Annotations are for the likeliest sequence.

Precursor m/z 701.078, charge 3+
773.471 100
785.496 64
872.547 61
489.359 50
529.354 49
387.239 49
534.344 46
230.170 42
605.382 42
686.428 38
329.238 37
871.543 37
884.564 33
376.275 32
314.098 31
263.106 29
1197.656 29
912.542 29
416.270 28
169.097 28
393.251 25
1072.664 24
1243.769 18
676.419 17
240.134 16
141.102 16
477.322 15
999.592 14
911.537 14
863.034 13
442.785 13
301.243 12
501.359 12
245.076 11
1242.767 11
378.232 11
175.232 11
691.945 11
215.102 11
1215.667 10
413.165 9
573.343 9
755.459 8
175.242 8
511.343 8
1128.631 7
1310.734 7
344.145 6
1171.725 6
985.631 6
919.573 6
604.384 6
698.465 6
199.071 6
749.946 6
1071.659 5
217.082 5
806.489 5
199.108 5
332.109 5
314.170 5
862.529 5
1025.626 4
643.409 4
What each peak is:
- 376.275: y1+ +K(tmt)
- 477.322: y2+ +T
- 534.344: y3+ +G
- 605.382: y4+ +A
- 676.419: y5+ +A
- 773.471: y6+ +P
- 387.239: y6++
- 573.343: b3+ +(tmt)-ELT
- 686.428: b4+ +L
- 785.496: b5+ +V
- 884.564: b6+ +V
- 999.592: b7+ +D
- 1128.631: b8+ +E
- 1215.667: b9+ +S
- 755.459: y6-H2O+
- 378.232: y6-H2O++
- 1197.656: b9-H2O+
- 1310.734: b10-H2O+
- 141.102: internal PA-CO
- 169.097: internal PA
- 199.071: internal ES-H2O
- 215.102: internal VD
- 217.082: internal ES
- 240.134: internal PAA
- 245.076: internal DE
- 314.098: internal DES-H2O
- 314.170: internal VVD
- 332.109: internal DES
- 344.145: internal VDE
- 230.170: intact tag
Proposed peptides:
1. (tmt)-ELTLVVDESLPAAGTK(tmt): 99%
Monoisotopic mass: 2100.2084 Da; Intensity explained: 55%; Bonds covered: 13 of 15; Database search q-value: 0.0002; Order not shown by the fragments: E1-T3
Further peaks fit a co-eluting peptide: (tmt)-VSLPGLDLK(tmt), 2+, precursor 700.45. Ions: b2+ 416.270, y2+ 489.359, b3+ 529.354, y3+ 604.384, y6+ 871.543, b7+ 911.537, y8+ 1071.659

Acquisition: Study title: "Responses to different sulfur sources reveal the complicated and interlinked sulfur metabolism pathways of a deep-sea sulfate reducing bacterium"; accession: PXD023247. The sample is from Oceanidesulfovibrio marinus. The sample: run type: fraction series; strain: CS1; material: cells. Protease for the digest: trypsin. Mass spectrometer Q Exactive Plus, fragmentation HCD.